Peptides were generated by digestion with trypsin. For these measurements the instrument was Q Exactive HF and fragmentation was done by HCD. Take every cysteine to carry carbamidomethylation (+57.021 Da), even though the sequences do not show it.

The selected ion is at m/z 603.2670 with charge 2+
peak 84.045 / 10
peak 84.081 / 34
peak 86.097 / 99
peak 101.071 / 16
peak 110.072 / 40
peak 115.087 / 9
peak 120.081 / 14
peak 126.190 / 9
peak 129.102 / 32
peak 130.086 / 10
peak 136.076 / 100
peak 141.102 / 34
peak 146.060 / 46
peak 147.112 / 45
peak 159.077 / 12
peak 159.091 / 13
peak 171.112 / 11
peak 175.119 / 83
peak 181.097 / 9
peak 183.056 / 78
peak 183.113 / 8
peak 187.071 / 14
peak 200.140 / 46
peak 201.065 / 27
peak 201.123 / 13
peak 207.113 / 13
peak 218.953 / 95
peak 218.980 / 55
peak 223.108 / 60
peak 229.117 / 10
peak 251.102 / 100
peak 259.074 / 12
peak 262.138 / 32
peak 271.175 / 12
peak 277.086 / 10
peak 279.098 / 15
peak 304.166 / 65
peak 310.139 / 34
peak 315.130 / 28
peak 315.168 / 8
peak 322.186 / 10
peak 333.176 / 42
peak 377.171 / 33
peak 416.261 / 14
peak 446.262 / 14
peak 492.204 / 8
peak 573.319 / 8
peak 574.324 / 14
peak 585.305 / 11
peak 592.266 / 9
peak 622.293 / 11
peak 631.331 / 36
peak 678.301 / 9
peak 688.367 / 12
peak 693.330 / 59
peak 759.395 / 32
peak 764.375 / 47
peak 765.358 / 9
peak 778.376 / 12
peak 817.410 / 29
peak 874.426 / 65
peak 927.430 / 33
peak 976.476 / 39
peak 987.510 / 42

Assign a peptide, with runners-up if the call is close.
DYYAANGEFR (confidence 0.99)

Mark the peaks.
E-H2O immonium = 84.05; F immonium = 120.08; Y immonium = 136.08; y_1 = 175.12; a_2 = 251.10; b_2 = 279.10; y_2 = 322.19; y_5 = 622.29; y_6 = 693.33; y_7 = 764.38; y_8 = 927.43